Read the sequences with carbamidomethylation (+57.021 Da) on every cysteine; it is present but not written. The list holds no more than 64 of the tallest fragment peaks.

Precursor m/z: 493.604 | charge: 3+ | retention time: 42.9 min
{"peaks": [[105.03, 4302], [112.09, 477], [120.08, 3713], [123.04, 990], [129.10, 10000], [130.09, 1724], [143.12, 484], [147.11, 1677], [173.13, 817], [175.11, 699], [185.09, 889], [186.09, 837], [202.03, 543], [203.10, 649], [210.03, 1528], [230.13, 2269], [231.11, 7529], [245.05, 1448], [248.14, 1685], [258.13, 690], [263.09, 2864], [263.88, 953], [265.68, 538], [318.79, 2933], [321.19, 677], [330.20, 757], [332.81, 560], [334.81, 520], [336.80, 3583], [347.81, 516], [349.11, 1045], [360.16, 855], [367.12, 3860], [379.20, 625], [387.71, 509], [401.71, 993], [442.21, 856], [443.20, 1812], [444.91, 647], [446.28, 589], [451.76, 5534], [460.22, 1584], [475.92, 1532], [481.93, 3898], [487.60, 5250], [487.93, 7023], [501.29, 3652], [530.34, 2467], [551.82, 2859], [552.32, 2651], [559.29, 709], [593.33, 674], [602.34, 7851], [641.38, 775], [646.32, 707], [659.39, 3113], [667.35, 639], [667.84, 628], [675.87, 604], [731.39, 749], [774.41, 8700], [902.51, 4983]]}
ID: QFTTVKDENRLK (99%)
Formula: C64H107N19O21
Cleavages seen: 9 of 11
Observed mass: 1477.790 Da
Matched peaks: 147.11: y1, 530.34: y4, 265.68: y4++, 659.39: y5, 330.20: y5++, 774.41: y6, 387.71: y6++, 902.51: y7, 451.76: y7++, 501.29: y8++, 551.82: y9++, 602.34: y10++, 675.87: y11++, 129.10: y1-H2O, 130.09: y1-NH3, 641.38: y5-H2O, 321.19: y5-H2O++, 379.20: y6-NH3++, 593.33: y10-H2O++, 258.13: b2-H2O, 360.16: b3-NH3, 460.22: b4-H2O, 559.29: b5-H2O, 401.71: b7-H2O++, 248.14: a2, 487.60: parent-H2O+++, 487.93: parent-NH3+++, 175.11: int TT-CO, 185.09: int TT-H2O, 203.10: int TT, 112.09: imm. R-NH3, 120.08: imm. F

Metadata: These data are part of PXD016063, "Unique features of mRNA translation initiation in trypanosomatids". Species in the dataset: Leishmania tarentolae and Trypanosoma cruzi strain CL Brener. The proteins underwent trypsin digestion. Instrument used: Q Exactive.